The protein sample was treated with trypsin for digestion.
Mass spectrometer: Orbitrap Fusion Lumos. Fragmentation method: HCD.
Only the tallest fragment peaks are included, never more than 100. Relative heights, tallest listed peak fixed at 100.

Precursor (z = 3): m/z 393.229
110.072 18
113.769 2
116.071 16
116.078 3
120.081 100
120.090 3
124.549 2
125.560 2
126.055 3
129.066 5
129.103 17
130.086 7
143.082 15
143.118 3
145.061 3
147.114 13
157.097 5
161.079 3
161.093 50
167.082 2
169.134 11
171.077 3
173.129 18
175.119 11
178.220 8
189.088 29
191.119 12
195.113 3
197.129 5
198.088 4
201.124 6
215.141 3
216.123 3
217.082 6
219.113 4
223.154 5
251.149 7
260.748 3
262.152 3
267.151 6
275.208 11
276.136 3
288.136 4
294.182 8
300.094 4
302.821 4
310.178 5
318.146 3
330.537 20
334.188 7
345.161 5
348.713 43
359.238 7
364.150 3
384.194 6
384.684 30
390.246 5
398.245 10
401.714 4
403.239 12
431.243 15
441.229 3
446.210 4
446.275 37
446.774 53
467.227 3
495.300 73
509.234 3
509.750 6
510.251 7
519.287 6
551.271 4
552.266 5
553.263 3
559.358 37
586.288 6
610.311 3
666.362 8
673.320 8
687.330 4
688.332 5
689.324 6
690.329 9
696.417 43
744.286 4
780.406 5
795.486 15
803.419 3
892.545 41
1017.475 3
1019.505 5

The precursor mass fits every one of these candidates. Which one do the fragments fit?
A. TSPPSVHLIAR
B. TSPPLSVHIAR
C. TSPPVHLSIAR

Choice C (TSPPVHLSIAR).

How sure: 99%
Fragment matches: 110.072: H immonium | 161.093: a2 | 169.134: int PV-CO | 171.077: b2-H2O | 173.129: int LS-CO | 175.119: y1 | 189.088: b2 | 195.113: int PP | 197.129: int PV | 201.124: int LS | 223.154: int HL-CO | 251.149: int HL | 294.182: int PPV | 330.537: y9^3+ | 334.188: int PVH | 348.713: y6^2+ | 359.238: y3 | 398.245: y7^2+ | 431.243: int PPVH | 446.275: y4 | 446.774: y8^2+ | 495.300: y9^2+ | 559.358: y5 | 696.417: y6 | 795.486: y7 | 892.545: y8